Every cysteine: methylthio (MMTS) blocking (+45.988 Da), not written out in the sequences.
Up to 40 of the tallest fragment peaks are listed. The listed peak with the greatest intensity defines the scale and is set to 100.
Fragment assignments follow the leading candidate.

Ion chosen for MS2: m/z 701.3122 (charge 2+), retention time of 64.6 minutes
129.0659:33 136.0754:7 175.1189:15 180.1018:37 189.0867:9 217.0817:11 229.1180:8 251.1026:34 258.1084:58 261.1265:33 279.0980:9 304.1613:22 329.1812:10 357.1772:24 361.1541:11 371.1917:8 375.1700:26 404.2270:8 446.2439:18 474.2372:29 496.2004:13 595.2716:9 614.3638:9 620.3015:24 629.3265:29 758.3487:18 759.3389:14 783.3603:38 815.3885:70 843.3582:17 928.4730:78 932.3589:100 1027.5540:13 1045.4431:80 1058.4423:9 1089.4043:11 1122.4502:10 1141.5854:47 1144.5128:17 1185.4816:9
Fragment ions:
| m/z | ion |
|---|---|
| 129.07 | b(2) |
| 136.08 | Y immonium |
| 175.12 | y(1) |
| 189.09 | SE-CO internal |
| 217.08 | SE internal |
| 229.12 | EV internal |
| 251.10 | YS internal |
| 258.11 | b(3) |
| 329.18 | a(4) |
| 357.18 | b(4) |
| 404.23 | y(4) |
| 620.30 | y(6) |
| 783.36 | y(7) |
| 932.36 | y(8) |
| 1045.44 | y(9) |
| 1122.45 | b(11)-H2O |
| 1144.51 | y(10) |
Match: GAEVLCYSEAASR
Match confidence: high
Modified residues: only the fixed ones; Calculated mass: 1400.6064 Da; Intensity explained: 47%; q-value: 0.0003; Protein: Metalloreductase STEAP4 (Steap4, Q4V8K1); Protein positions: 61-73; Taxon: Rattus norvegicus; Precursor neutral mass: 1400.610 Da
Likely interfering peptide: IM[+15.9949]NVIGEPIDER, 2+, precursor 701.36. Ions: b(2) 261.13, y(2) 304.16, b(3) 375.17, b(4) 474.24, y(5) 629.33, y(7) 815.39, y(8) 928.47, y(10) 1141.59

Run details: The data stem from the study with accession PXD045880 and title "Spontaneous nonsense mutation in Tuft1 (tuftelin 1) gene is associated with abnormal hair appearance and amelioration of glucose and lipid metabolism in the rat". Organism of origin: Rattus norvegicus. The sample: strain: BXH6 recombinant inbred; material: liver; genotype: Tuft1 nonsense mutant. For digestion, trypsin was used. Fragmentation by HCD; spectra measured on Orbitrap Exploris 480.